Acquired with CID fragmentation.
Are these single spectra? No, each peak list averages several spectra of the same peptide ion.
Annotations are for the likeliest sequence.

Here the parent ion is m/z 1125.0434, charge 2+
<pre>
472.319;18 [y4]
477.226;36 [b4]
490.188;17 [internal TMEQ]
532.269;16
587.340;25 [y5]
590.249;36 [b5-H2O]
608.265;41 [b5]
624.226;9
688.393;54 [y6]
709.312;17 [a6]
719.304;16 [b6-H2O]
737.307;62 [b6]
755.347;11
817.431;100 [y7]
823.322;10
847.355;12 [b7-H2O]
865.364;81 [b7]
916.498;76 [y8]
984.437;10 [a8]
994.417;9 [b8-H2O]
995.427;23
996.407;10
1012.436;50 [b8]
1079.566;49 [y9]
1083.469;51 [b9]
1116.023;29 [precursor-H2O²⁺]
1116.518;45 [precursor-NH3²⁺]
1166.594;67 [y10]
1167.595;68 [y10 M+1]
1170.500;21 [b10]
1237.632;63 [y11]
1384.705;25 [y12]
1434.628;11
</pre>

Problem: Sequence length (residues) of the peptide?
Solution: Number of residues: 19.

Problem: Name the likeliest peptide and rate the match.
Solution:
* LFDTMEQFASYVETDALLR: 99%

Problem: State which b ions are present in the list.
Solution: b4, b5, b6, b7, b8, b9 and b10.